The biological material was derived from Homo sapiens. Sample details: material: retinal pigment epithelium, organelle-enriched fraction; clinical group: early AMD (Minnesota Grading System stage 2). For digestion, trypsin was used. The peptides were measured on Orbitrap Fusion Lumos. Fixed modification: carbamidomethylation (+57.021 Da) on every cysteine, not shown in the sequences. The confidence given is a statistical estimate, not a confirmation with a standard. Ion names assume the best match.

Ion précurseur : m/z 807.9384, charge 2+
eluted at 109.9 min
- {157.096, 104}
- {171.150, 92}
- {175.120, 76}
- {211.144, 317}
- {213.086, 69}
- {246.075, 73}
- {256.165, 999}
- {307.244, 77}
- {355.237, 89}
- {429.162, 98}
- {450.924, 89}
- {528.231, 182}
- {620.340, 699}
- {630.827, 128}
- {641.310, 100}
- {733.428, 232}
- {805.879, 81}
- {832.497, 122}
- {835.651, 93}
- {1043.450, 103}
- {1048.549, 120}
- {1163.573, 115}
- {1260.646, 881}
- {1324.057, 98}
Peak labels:
| m/z | ion |
|---|---|
| 157.096 | b2 |
| 211.144 | LP internal |
| 213.086 | PD internal |
| 256.165 | b3 |
| 355.237 | b4 |
| 429.162 | PDTD internal |
| 528.231 | PDTDV internal |
| 620.340 | y6 |
| 630.827 | y12 2+ |
| 641.310 | PDTDVL internal |
| 733.428 | y7 |
| 832.497 | y8 |
| 1048.549 | y10 |
| 1163.573 | y11 |
| 1260.646 | y12 |
Plausible peptides: {"GVVVPDTDVLPSFAAK": "firm"}
Molecular formula: C74H119N17O23
Theoretical neutral mass: 1613.8665 Da
Precursor error: -2.6 ppm
Explained intensity: 84%
Backbone bonds with an ion: 8 of 15
Protein: Long-chain-fatty-acid--CoA ligase 5 (ACSL5, Q9ULC5)
Protein positions: 584-599
Precursor neutral mass: 1613.862 Da
Peptide ends: one end was not made by the enzyme